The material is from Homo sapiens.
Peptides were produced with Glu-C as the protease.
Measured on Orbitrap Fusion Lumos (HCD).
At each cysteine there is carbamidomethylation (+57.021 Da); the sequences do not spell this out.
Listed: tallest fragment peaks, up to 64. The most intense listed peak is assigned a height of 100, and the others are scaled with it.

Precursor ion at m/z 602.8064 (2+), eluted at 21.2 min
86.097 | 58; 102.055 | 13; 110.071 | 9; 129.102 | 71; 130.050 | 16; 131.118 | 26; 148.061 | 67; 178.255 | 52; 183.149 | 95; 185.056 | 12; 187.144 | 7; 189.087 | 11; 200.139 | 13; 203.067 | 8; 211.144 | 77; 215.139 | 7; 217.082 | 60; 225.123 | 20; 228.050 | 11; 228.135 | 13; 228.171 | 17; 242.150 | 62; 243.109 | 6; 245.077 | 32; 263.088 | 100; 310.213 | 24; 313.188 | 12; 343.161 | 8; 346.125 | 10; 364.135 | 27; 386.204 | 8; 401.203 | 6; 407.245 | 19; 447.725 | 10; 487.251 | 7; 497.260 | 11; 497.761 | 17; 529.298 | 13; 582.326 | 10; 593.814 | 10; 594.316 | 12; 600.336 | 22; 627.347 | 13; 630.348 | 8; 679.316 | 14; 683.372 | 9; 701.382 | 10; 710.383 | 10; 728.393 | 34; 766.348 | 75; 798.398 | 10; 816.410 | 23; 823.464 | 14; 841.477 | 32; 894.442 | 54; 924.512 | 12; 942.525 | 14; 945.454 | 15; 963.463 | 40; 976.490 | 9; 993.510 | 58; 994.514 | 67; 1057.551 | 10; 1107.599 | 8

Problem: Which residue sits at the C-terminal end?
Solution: E, glutamate.

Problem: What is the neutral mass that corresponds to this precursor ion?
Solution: 1203.598 Da, found by subtracting 1.00728 from the m/z and multiplying the difference by 2.

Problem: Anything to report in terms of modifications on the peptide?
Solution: Negative.

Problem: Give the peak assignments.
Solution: [(148.06, "y1"), (263.09, "y2"), (364.14, "y3"), (963.46, "y9"), (242.15, "b2"), (313.19, "b3"), (627.35, "b6"), (728.39, "b7"), (841.48, "b8"), (942.53, "b9"), (1057.55, "b10"), (130.05, "y1-H2O"), (245.08, "y2-H2O"), (346.13, "y3-H2O"), (945.45, "y9-H2O"), (225.12, "b2-NH3"), (710.38, "b7-H2O"), (823.46, "b8-H2O"), (924.51, "b9-H2O"), (386.20, "internal-AKAD"), (401.20, "internal-ADTL"), (86.10, "immonium L/I"), (102.06, "immonium E")]

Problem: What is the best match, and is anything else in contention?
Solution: LQAKADTLTDE
Probability correct: 99%

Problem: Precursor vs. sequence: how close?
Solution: Referenced to the computed m/z of 602.8064, the error is 0.0 ppm.